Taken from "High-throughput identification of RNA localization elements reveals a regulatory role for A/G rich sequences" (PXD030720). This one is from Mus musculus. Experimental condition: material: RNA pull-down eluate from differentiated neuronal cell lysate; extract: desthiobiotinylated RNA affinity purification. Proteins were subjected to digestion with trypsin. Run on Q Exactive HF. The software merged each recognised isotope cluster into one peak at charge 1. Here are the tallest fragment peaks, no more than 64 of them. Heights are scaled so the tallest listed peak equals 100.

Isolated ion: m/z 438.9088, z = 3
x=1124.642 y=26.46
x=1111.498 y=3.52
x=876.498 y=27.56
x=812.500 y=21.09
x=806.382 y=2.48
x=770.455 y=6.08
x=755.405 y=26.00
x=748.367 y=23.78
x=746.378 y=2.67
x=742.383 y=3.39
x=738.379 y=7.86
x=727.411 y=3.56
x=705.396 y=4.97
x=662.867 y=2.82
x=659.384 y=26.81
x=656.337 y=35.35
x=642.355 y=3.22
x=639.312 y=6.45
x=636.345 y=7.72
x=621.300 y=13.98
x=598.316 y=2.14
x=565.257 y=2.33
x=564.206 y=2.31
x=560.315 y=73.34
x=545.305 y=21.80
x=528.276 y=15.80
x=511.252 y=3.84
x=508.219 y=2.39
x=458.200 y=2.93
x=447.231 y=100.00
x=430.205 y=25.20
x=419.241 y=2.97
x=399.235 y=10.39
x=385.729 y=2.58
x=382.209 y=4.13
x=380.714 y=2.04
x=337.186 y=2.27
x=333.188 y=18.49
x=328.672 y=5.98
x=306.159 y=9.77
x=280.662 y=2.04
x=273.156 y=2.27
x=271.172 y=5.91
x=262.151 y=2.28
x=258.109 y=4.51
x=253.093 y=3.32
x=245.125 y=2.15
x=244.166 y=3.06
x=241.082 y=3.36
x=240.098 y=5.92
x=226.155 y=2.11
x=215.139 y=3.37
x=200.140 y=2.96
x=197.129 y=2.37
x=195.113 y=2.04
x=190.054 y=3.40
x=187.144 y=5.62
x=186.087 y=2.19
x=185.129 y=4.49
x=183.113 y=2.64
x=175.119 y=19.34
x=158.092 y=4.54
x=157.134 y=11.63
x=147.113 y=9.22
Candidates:
1. KAAQEQVLNASR (confidence 0.99)
Matched intensity: 61%; Species: Mus musculus; Observed mass: 1313.705 Da
Peak identities:
x=1124.642 y=26.46 <?>
x=1111.498 y=3.52 <?>
x=876.498 y=27.56 <?>
x=812.500 y=21.09 <?>
x=806.382 y=2.48 <?>
x=770.455 y=6.08 <?>
x=755.405 y=26.00 <b7+>
x=748.367 y=23.78 <?>
x=746.378 y=2.67 <?>
x=742.383 y=3.39 <?>
x=738.379 y=7.86 <b7-NH3+>
x=727.411 y=3.56 <a7+>
x=705.396 y=4.97 <?>
x=662.867 y=2.82 <?>
x=659.384 y=26.81 <y6+>
x=656.337 y=35.35 <b6+>
x=642.355 y=3.22 <y6-NH3+>
x=639.312 y=6.45 <b6-NH3+>
x=636.345 y=7.72 <?>
x=621.300 y=13.98 <?>
x=598.316 y=2.14 <?>
x=565.257 y=2.33 <?>
x=564.206 y=2.31 <?>
x=560.315 y=73.34 <y5+>
x=545.305 y=21.80 <?>
x=528.276 y=15.80 <b5+>
x=511.252 y=3.84 <b5-NH3+>
x=508.219 y=2.39 <?>
x=458.200 y=2.93 <?>
x=447.231 y=100.00 <y4+>
x=430.205 y=25.20 <y4-NH3+>
x=419.241 y=2.97 <?>
x=399.235 y=10.39 <b4+>
x=385.729 y=2.58 <?>
x=382.209 y=4.13 <b4-NH3+>
x=380.714 y=2.04 <?>
x=337.186 y=2.27 <?>
x=333.188 y=18.49 <y3+>
x=328.672 y=5.98 <b6++>
x=306.159 y=9.77 <?>
x=280.662 y=2.04 <y5++>
x=273.156 y=2.27 <?>
x=271.172 y=5.91 <?>
x=262.151 y=2.28 <y2+>
x=258.109 y=4.51 <QE internal>
x=253.093 y=3.32 <?>
x=245.125 y=2.15 <y2-NH3+>
x=244.166 y=3.06 <?>
x=241.082 y=3.36 <?>
x=240.098 y=5.92 <QE-H2O internal>
x=226.155 y=2.11 <?>
x=215.139 y=3.37 <?>
x=200.140 y=2.96 <b2+>
x=197.129 y=2.37 <?>
x=195.113 y=2.04 <?>
x=190.054 y=3.40 <?>
x=187.144 y=5.62 <?>
x=186.087 y=2.19 <NA internal>
x=185.129 y=4.49 <?>
x=183.113 y=2.64 <b2-NH3+>
x=175.119 y=19.34 <y1+>
x=158.092 y=4.54 <y1-NH3+>
x=157.134 y=11.63 <?>
x=147.113 y=9.22 <?>